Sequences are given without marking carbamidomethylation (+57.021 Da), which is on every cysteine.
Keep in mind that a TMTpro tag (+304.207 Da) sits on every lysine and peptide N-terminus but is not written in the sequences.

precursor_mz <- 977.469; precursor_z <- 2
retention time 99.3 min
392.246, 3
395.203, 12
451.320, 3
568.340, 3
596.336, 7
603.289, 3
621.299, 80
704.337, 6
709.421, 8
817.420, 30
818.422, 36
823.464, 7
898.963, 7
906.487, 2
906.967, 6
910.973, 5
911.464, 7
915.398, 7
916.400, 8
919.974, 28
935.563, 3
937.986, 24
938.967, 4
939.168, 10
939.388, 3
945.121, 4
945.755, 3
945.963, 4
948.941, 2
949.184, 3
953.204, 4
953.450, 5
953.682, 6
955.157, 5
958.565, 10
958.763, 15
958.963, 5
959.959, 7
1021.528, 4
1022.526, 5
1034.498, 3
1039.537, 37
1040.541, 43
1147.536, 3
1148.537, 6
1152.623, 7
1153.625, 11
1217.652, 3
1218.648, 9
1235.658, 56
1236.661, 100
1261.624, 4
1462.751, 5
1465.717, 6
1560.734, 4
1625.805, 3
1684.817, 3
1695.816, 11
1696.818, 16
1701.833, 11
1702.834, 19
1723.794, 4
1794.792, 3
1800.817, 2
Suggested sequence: SGFLNTDIT(+79.97)PEYGR 99%
Molecular formula: C77[13C]7H130N19[15N]2O30P | Explained intensity: 42% | Backbone bonds with an ion: 8 of 13 | Source protein: AP2 domain transcription factor, putative (PF3D7_0613800, C6KSY0) | Position in protein: 2963-2976 | Protein's organism: Plasmodium falciparum | Measured neutral mass: 1952.923 Da
Ion assignments:
392.246 b1
395.203 y3
568.340 a3
596.336 b3
603.289 y5-H2O
621.299 y5
704.337 y6-H3PO4
709.421 b4
817.420 y7-H3PO4
823.464 b5
915.398 y7
1021.528 b7-H2O
1022.526 b7-H2O isotope
1039.537 b7
1040.541 b7 isotope
1147.536 y10-H3PO4
1152.623 b8
1235.658 b9-H3PO4

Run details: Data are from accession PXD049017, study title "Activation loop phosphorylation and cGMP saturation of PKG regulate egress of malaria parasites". The sample comes from Plasmodium falciparum 3D7. Enzyme: trypsin. Measured on Orbitrap Eclipse (CID).